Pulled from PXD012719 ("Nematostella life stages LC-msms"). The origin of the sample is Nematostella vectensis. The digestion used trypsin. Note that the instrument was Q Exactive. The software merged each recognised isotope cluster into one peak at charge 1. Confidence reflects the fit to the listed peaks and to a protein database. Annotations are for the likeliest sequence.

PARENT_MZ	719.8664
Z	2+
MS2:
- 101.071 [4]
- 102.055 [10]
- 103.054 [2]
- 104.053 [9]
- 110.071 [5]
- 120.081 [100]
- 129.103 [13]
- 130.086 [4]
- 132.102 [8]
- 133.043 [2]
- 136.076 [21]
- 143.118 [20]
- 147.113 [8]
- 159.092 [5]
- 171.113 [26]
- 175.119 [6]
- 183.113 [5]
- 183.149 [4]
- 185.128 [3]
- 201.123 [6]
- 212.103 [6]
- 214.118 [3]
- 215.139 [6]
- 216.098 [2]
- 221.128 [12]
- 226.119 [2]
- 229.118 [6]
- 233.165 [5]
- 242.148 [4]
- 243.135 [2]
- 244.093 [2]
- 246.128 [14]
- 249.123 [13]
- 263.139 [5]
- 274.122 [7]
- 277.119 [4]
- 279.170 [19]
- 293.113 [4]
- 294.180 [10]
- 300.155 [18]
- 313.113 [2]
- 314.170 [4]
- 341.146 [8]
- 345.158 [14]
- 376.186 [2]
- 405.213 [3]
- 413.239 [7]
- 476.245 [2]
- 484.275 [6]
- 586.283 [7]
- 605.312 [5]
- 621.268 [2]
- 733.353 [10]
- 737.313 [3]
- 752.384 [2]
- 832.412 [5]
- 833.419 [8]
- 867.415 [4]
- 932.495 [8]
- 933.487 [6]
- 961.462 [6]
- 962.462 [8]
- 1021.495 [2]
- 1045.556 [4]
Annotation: 120.081 = F immonium, 171.113 = b2+, 143.118 = a2+, 279.170 = y2+, 300.155 = b3+, 249.123 = TF internal, 221.128 = TF-CO internal, 102.055 = E immonium, 104.053 = M immonium, 132.102 = y1+, 413.239 = b4+, 484.275 = b5+, 229.118 = VE internal, 201.123 = VE-CO internal, 215.139 = EL-CO internal, 314.170 = ELA internal, 185.128 = LA internal, 243.135 = EL internal, 216.098 = NT internal
Sequence: AVELAANTTGMTFI (prob. 0.80)